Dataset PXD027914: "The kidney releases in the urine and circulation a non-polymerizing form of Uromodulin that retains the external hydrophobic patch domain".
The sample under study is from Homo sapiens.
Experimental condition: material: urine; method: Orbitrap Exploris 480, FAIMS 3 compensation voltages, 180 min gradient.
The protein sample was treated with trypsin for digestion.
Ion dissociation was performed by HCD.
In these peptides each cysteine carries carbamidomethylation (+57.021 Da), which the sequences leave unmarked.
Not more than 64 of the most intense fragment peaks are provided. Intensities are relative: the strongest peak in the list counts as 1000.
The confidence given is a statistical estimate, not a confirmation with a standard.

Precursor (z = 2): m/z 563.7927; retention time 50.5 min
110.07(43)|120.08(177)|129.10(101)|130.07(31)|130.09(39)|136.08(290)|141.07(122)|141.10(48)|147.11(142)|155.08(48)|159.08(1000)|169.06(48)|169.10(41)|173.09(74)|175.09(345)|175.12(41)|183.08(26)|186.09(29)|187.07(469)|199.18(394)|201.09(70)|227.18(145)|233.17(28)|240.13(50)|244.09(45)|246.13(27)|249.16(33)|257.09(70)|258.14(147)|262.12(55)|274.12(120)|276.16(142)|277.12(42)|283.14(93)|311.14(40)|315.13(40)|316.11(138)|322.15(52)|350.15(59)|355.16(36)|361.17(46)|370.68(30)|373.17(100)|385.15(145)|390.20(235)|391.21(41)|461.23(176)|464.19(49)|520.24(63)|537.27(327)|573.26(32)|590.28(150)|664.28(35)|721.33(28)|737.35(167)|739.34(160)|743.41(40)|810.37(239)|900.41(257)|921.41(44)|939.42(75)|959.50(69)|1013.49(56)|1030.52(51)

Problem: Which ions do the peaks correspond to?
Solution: 147.11 is y1, 276.16 is y2, 461.23 is y4, 590.28 is y5, 737.35 is y6, 900.41 is y7, 1013.49 is y8, 227.18 is b2, 129.10 is y1-18, 130.09 is y1-17, 258.14 is y2-18, 199.18 is a2, 315.13 is EGQ internal, 120.08 is immonium F, 136.08 is immonium Y

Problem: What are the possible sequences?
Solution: LLYFEGQEK
Assignment confidence: high

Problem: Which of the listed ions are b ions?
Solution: b2.

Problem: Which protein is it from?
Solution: Collagen alpha-2(IV) chain (COL4A2, P08572), residues 1517 to 1525.

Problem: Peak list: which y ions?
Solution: y1, y2, y4, y5, y6, y7 and y8.